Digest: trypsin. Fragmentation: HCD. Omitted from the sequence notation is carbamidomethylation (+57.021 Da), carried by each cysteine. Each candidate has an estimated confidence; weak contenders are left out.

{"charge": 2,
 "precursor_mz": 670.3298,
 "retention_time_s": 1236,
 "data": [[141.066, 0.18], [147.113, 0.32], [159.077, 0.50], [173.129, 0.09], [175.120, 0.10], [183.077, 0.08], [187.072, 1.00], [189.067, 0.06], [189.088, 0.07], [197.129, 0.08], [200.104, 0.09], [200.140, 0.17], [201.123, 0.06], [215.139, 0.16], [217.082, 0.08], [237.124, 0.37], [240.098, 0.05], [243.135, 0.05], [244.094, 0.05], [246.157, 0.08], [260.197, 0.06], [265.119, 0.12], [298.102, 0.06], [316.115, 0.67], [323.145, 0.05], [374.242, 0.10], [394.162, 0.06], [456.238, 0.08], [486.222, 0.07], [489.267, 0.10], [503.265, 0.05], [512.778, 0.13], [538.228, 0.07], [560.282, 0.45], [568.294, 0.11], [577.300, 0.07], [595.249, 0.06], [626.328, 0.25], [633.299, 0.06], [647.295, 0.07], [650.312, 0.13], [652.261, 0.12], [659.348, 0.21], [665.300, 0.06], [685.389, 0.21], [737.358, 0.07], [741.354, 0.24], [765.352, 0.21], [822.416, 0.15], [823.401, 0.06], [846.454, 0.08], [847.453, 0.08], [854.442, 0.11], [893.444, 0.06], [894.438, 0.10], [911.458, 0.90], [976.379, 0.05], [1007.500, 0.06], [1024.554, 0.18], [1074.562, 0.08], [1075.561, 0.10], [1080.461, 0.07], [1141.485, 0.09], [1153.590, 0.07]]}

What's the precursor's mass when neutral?
1338.645 Da, which is the difference m/z − 1.00728 multiplied by 2.

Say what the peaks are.
y(1)	147.113
y(2)	260.197
y(3)	374.242
y(4)	489.267
y(5)	626.328
y(6)	741.354
y(7)	854.442
y(8)	911.458
y(8)²⁺	456.238
y(9)	1024.554
y(9)²⁺	512.778
y(10)	1153.590
y(10)²⁺	577.300
b(2)	187.072
b(3)	316.115
b(5)	486.222
b(10)	1080.461
y(8)-H2O	893.444
y(8)-NH3	894.438
y(10)-H2O²⁺	568.294
y(11)-NH3²⁺	633.299
b(3)-H2O	298.102
a(2)	159.077
int. EI-CO	215.139
int. EI	243.135

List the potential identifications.
GEEIGLDHDNIK (confidence 99%)

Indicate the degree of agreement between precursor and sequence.
m/z (calc) = 670.3281; error = +2.6 ppm.

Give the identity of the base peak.
The peak at m/z 187.072 is assigned to b(2), which represents the first 2 residues (GE), charge 1+.